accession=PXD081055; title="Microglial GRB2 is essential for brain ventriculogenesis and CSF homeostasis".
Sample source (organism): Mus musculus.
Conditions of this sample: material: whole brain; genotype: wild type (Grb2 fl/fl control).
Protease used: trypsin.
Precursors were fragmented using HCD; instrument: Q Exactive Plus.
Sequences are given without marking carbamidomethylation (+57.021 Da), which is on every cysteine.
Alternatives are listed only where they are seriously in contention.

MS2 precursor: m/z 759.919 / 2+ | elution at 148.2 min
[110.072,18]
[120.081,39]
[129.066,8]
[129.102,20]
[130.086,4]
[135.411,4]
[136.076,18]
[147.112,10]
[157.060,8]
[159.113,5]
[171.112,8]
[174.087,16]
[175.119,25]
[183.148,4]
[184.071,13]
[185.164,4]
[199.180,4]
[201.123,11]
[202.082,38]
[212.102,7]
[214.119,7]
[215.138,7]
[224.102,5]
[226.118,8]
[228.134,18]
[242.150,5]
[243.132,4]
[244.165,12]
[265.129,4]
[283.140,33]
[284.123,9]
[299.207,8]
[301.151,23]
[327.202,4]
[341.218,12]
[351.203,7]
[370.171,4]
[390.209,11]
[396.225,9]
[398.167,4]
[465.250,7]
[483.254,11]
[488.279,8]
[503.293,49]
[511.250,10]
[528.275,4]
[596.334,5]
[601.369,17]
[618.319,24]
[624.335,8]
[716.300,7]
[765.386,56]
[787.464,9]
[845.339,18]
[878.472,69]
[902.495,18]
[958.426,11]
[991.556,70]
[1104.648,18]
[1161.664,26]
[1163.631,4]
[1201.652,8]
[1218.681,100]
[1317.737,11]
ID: NSVGGLLLFDITNR [confident]
Mods: none
Calculated monoisotopic mass: 1517.8202 Da
Explained intensity: 70%
Cleavages seen: 11 of 13
Protein: Ras-related protein Rab-39B (Rab39b, Q8BHC1)
Protein's organism: Mus musculus
Observed mass: 1517.823 Da
Stretches of unproven order: N1-S2, T12-N13
Peak labels:
175.12  y1
390.21  y3
503.29  y4
618.32  y5
765.39  y6
878.47  y7
991.56  y8
1104.65  y9
1161.66  y10
1218.68  y11
1317.74  y12
202.08  b2
301.15  b3
528.28  b6
1201.65  y11-NH3
184.07  b2-H2O
283.14  b3-H2O
284.12  b3-NH3
398.17  b5-NH3
511.25  b6-NH3
624.34  b7-NH3
174.09  a2
171.11  int(GL)
214.12  int(VGG)
215.14  int(IT)
228.13  int(GGL)
327.20  int(VGGL)
341.22  int(GGLL)
120.08  imm. F